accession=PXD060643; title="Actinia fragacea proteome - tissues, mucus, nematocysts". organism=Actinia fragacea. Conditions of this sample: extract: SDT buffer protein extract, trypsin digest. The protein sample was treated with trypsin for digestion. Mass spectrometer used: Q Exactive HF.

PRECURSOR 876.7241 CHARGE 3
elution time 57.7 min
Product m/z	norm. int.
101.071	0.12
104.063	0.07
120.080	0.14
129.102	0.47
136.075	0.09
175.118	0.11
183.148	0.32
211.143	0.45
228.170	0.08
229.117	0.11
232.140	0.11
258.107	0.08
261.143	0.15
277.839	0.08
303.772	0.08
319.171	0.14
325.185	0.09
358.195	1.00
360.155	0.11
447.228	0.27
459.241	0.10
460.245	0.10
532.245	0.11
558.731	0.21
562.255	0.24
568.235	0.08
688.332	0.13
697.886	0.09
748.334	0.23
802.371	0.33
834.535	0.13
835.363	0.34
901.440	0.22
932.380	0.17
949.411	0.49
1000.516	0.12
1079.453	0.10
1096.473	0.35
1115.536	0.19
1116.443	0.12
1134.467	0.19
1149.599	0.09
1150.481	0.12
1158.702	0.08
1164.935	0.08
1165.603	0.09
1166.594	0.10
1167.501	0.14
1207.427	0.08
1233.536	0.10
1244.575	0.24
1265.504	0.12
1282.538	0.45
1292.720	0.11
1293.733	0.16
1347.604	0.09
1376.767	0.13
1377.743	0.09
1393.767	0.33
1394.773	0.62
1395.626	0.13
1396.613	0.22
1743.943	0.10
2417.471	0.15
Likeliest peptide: KM(ox)AQEQEEGSVLDAFNSWDQSGR [99%]
Mass error: -2.0 ppm; Explained intensity: 37%; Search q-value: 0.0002
Explained peaks:
| m/z | ion |
|---|---|
| 175.118 | y1+ |
| 232.140 | y2+ |
| 319.171 | y3+ |
| 447.228 | y4+ |
| 562.255 | y5+ |
| 748.334 | y6+ |
| 835.363 | y7+ |
| 949.411 | y8+ |
| 1096.473 | y9+ |
| 1167.501 | y10+ |
| 1282.538 | y11+ |
| 1395.626 | y12+ |
| 1134.467 | b10+ |
| 1233.536 | b11+ |
| 932.380 | y8-NH3+ |
| 1079.453 | y9-NH3+ |
| 1150.481 | y10-NH3+ |
| 1265.504 | y11-NH3+ |
| 229.117 | b4-H2O++ |
| 558.731 | b10-H2O++ |
| 101.071 | Q immonium |
| 120.080 | F immonium |